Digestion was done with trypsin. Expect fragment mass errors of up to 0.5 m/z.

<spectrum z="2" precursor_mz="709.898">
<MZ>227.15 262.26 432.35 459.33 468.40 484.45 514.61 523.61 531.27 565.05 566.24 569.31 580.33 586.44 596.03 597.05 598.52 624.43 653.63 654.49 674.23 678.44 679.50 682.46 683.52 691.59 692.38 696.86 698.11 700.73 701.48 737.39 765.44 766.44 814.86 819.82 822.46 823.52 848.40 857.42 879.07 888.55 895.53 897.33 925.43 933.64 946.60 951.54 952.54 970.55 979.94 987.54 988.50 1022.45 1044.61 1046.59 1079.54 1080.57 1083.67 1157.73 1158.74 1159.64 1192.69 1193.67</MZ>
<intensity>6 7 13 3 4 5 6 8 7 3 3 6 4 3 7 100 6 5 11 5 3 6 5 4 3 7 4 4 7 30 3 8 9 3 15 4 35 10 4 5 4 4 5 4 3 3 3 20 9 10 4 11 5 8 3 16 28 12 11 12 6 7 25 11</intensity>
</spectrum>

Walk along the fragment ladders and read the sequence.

For precursor m/z 709.898 and charge 2+: neutral mass 1417.781 Da.

y ions in order from the C-terminus, measured from water plus a proton (19.018):
y2 262.26: +243.24 = a gap consistent with D + K/Q, or E + N, or G + W, or R + S
y4 432.35: +170.09 = a gap consistent with A + V, or G + L/I
y6 678.44: +246.09 = a gap consistent with D + M, or F + V, or M(+15.99) + V
y7 765.44: +87.00 = S
y8 822.46: +57.02 = G
y9 951.54: +129.08 = E
y10 1022.45: +70.91 = A
y11 1079.54: +57.09 = G
y12 1192.69: +113.15 = L/I
Mass difference, last y ion to MH+: 226.10 = a gap consistent with E + P, or L/I + L/I

b series, N-terminal end first, starting from the mass of a proton (1.007):
b2 227.15: +226.14 = a gap consistent with E + P, or L/I + L/I
b? 468.40: +241.25 = a gap consistent with K/Q + L/I
b? 888.55: +420.15 = an unread stretch
b? 987.54: +98.99 = V
b? 1044.61: +57.07 = G
b? 1157.73: +113.12 = L/I
Last b -> MH+ - H2O (whole peptide): 243.05 = a gap consistent with D + K/Q, or E + N, or G + W, or R + S

Across the two ladders, b 888.55 to the complement of y 678.44: 147.19 = F

That gives [gap 226.14]LGAEGSFVGL[gap 243.24]; these steps do not settle the rest. L stands for leucine or isoleucine, which have the same mass.

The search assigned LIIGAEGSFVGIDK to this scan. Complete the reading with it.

226.14: LI, 226.168 by calculation
243.24: DK, 243.122 by calculation
The peptide's calculated mass is 1417.782 Da.

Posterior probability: 99%
Ion assignments:
262.26: y(2)
432.35: y(4)
678.44: y(6)
765.44: y(7)
822.46: y(8)
951.54: y(9)
1022.45: y(10)
1079.54: y(11)
1192.69: y(12)
597.05: y(12)^2+
653.63: y(13)^2+
227.15: b(2)
468.40: b(5)
888.55: b(9)
987.54: b(10)
1044.61: b(11)
1157.73: b(12)
970.55: b(10)-17
569.31: a(6)
700.73: parent-18^2+
766.44: y(7) isotope
823.52: y(8) isotope
952.54: y(9) isotope
988.50: b(10) isotope
1080.57: y(11) isotope
1158.74: b(12) isotope
1193.67: y(12) isotope